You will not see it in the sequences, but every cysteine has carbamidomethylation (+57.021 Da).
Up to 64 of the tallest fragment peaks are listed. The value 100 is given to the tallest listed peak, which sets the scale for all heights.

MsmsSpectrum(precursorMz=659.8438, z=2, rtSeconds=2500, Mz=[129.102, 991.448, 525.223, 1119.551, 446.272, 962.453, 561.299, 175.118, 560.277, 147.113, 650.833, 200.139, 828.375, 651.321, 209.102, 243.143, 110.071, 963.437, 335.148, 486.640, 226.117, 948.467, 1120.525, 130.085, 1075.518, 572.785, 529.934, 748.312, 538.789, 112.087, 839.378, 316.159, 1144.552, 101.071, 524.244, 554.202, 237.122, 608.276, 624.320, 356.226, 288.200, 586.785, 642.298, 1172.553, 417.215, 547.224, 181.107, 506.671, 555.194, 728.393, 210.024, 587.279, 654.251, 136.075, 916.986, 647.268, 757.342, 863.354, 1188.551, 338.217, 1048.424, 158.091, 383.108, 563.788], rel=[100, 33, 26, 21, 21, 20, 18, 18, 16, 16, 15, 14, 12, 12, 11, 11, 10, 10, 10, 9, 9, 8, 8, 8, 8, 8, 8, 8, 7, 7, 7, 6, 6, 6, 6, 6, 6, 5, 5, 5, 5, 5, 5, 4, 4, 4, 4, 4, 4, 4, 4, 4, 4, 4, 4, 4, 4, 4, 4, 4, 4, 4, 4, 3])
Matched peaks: y1 at 147.113 | y6 at 757.342 | y7 at 828.375 | y8 at 991.448 | y9 at 1119.551 | y9++ at 560.277 | y10++ at 624.320 | b2 at 200.139 | b10 at 1172.553 | b10++ at 586.785 | y1-H2O at 129.102 | y1-NH3 at 130.085 | parent-H2O++ at 650.833 | parent-NH3++ at 651.321 | imm(Q) at 101.071 | imm(Y) at 136.075
Peptide: AKKYAMEQSIK + a sodium ion in place of a proton (+21.982 Da) (site open)
Probability: 0.90
Observed mass: 1317.673 Da

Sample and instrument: Species in the dataset: Homo sapiens and Mus musculus. The peptides come from proteins digested with trypsin. MS/MS acquired on Q Exactive.